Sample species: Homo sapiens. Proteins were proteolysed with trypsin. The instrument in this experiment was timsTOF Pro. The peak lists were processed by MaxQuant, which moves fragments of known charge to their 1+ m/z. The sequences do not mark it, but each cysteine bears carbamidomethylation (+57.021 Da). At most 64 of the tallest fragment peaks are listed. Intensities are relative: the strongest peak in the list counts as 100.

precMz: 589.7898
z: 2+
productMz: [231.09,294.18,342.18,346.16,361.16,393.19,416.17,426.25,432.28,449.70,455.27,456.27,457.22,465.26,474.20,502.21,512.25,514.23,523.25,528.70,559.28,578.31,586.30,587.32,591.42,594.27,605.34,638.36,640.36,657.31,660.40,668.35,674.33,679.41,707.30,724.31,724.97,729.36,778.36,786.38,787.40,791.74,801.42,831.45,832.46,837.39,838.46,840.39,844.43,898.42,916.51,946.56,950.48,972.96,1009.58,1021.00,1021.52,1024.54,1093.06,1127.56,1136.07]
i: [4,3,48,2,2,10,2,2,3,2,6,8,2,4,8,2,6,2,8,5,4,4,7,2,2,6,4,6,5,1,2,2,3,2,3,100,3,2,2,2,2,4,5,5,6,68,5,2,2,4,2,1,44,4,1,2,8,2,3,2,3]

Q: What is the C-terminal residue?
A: Arginine (R)

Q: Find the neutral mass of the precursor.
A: 1177.565 Da = 2 × (m/z − 1.00728).

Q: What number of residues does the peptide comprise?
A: Its length is 10 residues.

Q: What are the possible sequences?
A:
1) [+26.0157]-MALLMAEMSR - 85%

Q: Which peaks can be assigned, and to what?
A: {"724.31": "y6", "837.39": "y7", "342.18": "b3", "950.48": "y8", "393.19": "y3", "1021.52": "y9", "586.30": "b5", "455.27": "b4", "786.38": "b7"}

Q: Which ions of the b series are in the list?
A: b3, b4, b5 and b7.

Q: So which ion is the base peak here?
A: At m/z 724.31: y6, corresponding to the last 6 residues (MAEMSR), charge 1+.

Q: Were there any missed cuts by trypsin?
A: Zero missed sites.